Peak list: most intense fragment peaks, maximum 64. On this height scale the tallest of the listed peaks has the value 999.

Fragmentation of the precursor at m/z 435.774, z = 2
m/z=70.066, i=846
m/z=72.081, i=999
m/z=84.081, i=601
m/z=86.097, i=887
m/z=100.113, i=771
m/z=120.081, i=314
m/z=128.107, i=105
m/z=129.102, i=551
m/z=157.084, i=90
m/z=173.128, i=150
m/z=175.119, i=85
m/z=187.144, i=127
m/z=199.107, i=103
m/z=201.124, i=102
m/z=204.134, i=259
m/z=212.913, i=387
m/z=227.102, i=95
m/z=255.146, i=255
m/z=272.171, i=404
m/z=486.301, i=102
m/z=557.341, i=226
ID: VTIATLPR
Confidence: 99%
Alternatives: none found
Mods: none
Calculated monoisotopic mass: 869.5335 Da
Intensity explained: 53%
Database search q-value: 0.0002
Observed mass: 869.533 Da
Annotation:
m/z=70.066, i=846, annotation=immonium P
m/z=72.081, i=999, annotation=immonium V
m/z=84.081, i=601, annotation=?
m/z=86.097, i=887, annotation=immonium L/I
m/z=100.113, i=771, annotation=?
m/z=120.081, i=314, annotation=?
m/z=128.107, i=105, annotation=?
m/z=129.102, i=551, annotation=?
m/z=157.084, i=90, annotation=?
m/z=173.128, i=150, annotation=a2
m/z=175.119, i=85, annotation=y1
m/z=187.144, i=127, annotation=?
m/z=199.107, i=103, annotation=?
m/z=201.124, i=102, annotation=b2
m/z=204.134, i=259, annotation=?
m/z=212.913, i=387, annotation=?
m/z=227.102, i=95, annotation=?
m/z=255.146, i=255, annotation=y2-17
m/z=272.171, i=404, annotation=y2
m/z=486.301, i=102, annotation=?
m/z=557.341, i=226, annotation=y5

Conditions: The specimen is from Microbacterium sp. LEw-1055. Digestion of the proteins employed trypsin. The experiment used Q Exactive HF as its mass spectrometer.